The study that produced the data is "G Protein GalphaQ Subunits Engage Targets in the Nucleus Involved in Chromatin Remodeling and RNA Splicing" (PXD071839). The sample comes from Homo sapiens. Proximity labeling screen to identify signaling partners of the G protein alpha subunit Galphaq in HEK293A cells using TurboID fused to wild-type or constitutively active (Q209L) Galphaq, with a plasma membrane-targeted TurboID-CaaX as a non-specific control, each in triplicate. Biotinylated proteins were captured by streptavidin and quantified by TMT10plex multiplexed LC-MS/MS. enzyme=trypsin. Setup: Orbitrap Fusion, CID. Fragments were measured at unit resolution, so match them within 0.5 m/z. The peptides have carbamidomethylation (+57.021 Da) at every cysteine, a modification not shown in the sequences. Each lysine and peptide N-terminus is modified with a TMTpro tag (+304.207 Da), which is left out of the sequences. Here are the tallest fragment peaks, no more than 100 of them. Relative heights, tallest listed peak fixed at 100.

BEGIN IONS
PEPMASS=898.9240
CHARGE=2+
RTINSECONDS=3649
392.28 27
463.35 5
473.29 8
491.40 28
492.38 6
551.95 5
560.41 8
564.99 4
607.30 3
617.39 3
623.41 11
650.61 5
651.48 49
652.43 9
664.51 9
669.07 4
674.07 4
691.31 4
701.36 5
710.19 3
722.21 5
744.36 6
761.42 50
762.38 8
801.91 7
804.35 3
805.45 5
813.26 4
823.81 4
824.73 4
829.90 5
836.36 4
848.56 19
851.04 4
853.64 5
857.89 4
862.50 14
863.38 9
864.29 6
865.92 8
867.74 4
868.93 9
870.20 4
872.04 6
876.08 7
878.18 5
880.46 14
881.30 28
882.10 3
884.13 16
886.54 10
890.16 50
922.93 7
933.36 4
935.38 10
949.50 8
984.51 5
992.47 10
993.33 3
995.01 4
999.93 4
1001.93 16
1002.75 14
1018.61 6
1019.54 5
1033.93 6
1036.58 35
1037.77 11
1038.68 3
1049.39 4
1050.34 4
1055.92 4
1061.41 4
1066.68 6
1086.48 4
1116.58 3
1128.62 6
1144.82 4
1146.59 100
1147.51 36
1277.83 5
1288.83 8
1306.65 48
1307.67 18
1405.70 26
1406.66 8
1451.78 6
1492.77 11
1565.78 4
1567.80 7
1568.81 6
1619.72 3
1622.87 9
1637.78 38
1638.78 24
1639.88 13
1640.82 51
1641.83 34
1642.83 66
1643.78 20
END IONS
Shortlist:
- SVCPGGSSPGSSSGGGR (0.99)
Modified residues: only the fixed ones; Calculated mass: 1795.8444 Da; Mass error: -6.1 ppm; Intensity explained: 53%; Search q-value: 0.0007; Protein match: Ankyrin repeat domain-containing protein SOWAHC (SOWAHC, Q53LP3)
Assignments:
y14: 1146.59
prec-18^2: 890.16
y9: 761.42
b3: 651.48
y15: 1306.65
y14 M+1: 1147.51
b8: 1036.58
b2: 491.40
b1: 392.28
y16: 1405.70
y10: 848.56
y15 M+1: 1307.67
b6: 862.50
b8 M+1: 1037.77
a3: 623.41
y12: 992.47
y11: 935.38
b6 M+1: 863.38
b16: 1622.87
b3 M+1: 652.43
y8: 664.51
b2-18: 473.29
y9 M+1: 762.38
y16 M+1: 1406.66
b7: 949.50
y9-17: 744.36
y14-18: 1128.62
b2 M+1: 492.38
b8-18: 1018.61
b13: 1451.78
b5: 805.45
b11: 1277.83
a2: 463.35
b8-18 M+1: 1019.54
b15: 1565.78
y12 M+1: 993.33
y7: 607.30